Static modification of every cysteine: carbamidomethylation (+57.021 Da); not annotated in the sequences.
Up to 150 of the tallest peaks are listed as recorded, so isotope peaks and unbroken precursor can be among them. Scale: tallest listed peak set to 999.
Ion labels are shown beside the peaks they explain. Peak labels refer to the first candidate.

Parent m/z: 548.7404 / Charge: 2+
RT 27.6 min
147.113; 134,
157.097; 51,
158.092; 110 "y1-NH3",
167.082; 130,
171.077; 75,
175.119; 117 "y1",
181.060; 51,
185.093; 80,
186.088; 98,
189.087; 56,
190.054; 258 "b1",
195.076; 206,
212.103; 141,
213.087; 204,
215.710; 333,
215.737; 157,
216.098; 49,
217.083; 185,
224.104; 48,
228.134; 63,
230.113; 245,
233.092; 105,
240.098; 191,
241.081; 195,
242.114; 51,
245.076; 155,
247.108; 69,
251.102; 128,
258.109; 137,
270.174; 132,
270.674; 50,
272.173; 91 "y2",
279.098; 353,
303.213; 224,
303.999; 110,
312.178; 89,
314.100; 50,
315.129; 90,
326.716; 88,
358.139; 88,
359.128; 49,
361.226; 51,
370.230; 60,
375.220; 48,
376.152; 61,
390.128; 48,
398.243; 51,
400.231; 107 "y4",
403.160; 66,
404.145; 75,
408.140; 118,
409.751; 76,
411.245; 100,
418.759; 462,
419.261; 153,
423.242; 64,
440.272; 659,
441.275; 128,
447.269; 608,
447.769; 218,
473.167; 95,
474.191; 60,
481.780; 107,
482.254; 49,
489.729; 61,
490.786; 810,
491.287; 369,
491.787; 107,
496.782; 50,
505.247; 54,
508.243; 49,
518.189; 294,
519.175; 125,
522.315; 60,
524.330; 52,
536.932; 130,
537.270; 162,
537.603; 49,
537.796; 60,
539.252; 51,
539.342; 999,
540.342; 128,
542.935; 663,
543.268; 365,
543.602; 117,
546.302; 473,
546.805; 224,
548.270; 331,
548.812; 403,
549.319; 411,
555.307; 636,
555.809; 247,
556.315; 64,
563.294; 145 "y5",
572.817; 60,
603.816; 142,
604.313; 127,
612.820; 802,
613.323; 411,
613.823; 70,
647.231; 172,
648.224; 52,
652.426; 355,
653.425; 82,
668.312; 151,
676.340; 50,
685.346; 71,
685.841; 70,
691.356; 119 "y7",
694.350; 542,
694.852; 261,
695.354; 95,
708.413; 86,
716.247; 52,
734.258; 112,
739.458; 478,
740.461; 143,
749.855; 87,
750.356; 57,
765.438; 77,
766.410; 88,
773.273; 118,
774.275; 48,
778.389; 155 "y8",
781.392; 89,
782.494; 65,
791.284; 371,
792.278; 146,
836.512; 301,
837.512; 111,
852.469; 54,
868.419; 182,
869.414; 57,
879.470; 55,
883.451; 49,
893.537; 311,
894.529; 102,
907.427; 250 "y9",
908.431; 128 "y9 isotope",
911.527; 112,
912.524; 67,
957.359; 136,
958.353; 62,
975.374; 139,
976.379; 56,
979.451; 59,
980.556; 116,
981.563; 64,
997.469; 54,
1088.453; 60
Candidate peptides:
#1 [Acetyl]-M[Oxidation]ESGAYGAPR 90%
Mods: acetylation on the N-terminus and oxidation on M1
Molecular formula: C45H69N13O17S
Theoretical neutral mass: 1095.4655 Da
Intensity explained: 6%
Bond coverage: 7 of 9
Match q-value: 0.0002
From protein: Synaptogyrin-2 (SYNGR2, A7E3W5)
Location: 1-10
Taxon: Bos taurus
Observed mass: 1095.466 Da
Probably mixed in: QEYDESGPSIVHRK, charge 3, m/z 548.94; its peaks: y1 147.113, b2 258.109, y2 303.213, y3 440.272, y4 539.342, y5 652.426, y6 739.458, y7 836.512, y8 893.537

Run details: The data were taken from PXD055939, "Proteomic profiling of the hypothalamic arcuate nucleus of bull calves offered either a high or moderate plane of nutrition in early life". Sampled organism(s): Bos taurus. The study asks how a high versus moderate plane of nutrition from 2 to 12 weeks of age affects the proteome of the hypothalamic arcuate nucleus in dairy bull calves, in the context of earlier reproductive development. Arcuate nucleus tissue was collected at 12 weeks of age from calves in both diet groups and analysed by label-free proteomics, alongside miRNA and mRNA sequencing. Recorded for this sample: material: hypothalamic arcuate nucleus. Proteins were cut into peptides with trypsin. These are HCD spectra acquired on Q Exactive HF.